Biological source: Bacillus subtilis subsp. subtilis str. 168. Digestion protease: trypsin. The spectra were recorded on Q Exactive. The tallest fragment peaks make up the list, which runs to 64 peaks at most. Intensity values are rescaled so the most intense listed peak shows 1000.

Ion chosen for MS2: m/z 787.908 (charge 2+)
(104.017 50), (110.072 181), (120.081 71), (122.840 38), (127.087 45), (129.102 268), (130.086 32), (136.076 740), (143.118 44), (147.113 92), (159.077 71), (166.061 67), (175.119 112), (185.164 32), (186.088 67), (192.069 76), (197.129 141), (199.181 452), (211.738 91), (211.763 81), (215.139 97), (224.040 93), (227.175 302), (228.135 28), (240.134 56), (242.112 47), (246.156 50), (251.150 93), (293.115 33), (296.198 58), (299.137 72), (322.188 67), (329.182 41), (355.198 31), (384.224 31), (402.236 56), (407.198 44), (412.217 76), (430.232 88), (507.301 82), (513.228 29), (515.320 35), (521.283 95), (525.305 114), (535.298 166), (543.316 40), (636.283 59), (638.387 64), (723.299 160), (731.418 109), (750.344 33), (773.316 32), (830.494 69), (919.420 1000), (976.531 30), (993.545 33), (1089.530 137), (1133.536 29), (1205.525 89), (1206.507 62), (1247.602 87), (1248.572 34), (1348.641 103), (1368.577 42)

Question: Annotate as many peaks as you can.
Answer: y(8) = 919.420, a(2) = 199.181, b(2) = 227.175, y(1)-H2O = 129.102, y(6) = 723.299, y(10) = 1089.530, b(6)-H2O = 525.305, y(13) = 1348.641, y(1) = 147.113, y(12) = 1247.602, b(7)-H2O = 638.387, y(3) = 407.198, int(GTGL) = 329.182, b(6) = 543.316, a(6) = 515.320, y(1)-NH3 = 130.086, int(PVSND) = 513.228

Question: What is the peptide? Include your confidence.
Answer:
* ILTGTGLPVSNDEMK	0.99

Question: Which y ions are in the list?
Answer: y1, y3, y6, y8, y10, y12 and y13.

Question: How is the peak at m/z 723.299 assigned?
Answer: Peak at m/z 723.299, assigned y(6): the last 6 residues (SNDEMK), charge 1+.